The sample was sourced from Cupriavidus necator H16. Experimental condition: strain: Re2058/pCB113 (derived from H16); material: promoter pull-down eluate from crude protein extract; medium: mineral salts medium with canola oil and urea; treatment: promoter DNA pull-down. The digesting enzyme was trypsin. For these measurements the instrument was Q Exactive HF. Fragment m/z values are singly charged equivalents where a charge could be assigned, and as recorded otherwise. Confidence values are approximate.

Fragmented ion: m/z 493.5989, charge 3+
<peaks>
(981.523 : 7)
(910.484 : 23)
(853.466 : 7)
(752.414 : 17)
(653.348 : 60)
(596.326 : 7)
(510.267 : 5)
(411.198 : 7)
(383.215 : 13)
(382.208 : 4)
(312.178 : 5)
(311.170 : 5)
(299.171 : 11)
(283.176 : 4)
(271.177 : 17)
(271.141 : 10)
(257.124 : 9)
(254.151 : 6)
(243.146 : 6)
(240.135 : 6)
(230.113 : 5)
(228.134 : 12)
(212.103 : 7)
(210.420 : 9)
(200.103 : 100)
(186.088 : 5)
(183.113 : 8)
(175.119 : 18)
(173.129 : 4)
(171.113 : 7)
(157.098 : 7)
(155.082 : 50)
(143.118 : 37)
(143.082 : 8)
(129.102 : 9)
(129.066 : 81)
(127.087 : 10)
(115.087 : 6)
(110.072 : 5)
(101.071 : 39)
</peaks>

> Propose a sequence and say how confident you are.
GAAVGAAAGTVGGGVAHR
Confidence: secure

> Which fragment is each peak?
{"175.119": "y1", "312.178": "y2", "383.215": "y3", "596.326": "y6", "653.348": "y7", "752.414": "y8", "853.466": "y9", "910.484": "y10", "981.523": "y11", "129.066": "b2", "200.103": "b3", "299.171": "b4", "101.071": "a2", "271.177": "a4", "115.087": "AA-CO internal", "129.102": "VG-CO internal", "143.082": "AA internal", "143.118": "AV-CO internal", "157.098": "VG internal", "171.113": "AV internal", "212.103": "AGT-H2O internal", "228.134": "AVG internal", "230.113": "AGT internal", "271.141": "GAAA internal", "110.072": "imm(H)"}

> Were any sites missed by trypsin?
No site was missed.